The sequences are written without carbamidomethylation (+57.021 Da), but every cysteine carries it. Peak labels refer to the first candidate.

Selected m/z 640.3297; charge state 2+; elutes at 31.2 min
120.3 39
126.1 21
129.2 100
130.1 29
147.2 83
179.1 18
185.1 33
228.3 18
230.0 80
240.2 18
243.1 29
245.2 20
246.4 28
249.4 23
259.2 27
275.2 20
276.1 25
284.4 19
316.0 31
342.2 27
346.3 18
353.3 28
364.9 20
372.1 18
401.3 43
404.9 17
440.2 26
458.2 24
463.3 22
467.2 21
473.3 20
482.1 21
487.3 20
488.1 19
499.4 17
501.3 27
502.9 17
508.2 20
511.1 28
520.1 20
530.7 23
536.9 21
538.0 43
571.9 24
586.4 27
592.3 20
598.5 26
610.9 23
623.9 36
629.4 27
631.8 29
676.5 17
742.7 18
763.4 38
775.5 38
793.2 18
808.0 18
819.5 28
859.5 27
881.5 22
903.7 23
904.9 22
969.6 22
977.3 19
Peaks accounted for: 147.2 y_1; 275.2 y_2; 775.5 y_6; 903.7 y_7; 230.0 b_2; 763.4 b_6; 129.2 y_1-H2O; 499.4 y_4-H2O; 629.4 y_5-NH3; 487.3 b_4-H2O; 859.5 b_7-NH3; 120.3 imm F
Call: DNFKEELEKK
Certainty: firm
Modifications: none; Monoisotopic mass: 1278.6456 Da; Matched intensity: 29%; Measured neutral mass: 1278.645 Da; Residues the ladder does not order: D1-N2, L7-E8

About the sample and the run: The peptides come from proteins digested with trypsin. The experiment used HCD for fragmentation. The fragment scans are low resolution (about ±0.5 m/z).